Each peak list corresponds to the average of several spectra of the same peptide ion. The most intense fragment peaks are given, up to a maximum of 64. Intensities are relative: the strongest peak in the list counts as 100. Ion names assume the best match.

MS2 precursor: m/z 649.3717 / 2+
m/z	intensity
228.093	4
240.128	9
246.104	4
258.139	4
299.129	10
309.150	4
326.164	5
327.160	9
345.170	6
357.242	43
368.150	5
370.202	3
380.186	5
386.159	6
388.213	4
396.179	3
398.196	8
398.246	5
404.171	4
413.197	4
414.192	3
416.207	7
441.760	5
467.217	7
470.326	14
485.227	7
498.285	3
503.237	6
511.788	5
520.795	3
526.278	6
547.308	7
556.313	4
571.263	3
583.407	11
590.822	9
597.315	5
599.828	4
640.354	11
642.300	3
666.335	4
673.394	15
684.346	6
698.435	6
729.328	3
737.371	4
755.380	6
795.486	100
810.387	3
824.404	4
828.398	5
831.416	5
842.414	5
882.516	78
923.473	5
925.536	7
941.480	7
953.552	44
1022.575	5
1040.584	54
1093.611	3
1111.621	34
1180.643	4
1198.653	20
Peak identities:
357.242	y3
470.326	y4
583.407	y5
698.435	y6
795.486	y7
398.246	y7²⁺
882.516	y8
441.760	y8²⁺
953.552	y9
1040.584	y10
520.795	y10²⁺
1111.621	y11
556.313	y11²⁺
1198.653	y12
599.828	y12²⁺
258.139	b3
345.170	b4
416.207	b5
503.237	b6
828.398	b9
941.480	b10
1022.575	y10-H2O
511.788	y10-H2O²⁺
1093.611	y11-H2O
547.308	y11-H2O²⁺
1180.643	y12-H2O
590.822	y12-H2O²⁺
240.128	b3-H2O
327.160	b4-H2O
398.196	b5-H2O
485.227	b6-H2O
810.387	b9-H2O
923.473	b10-H2O
388.213	a5
640.354	precursor-H2O²⁺
228.093	internal SAS-H2O
246.104	internal SAS
326.164	internal PDL
413.197	internal SPDL
Leading candidate: VSASASPDLLPIK
Conf.: 0.99
Mods: none | Cleavages seen: 10 of 12 | Organism: Zea mays | Stretches of unproven order: P11-K13

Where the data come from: The sample derives from Zea mays. Acquired with CID fragmentation.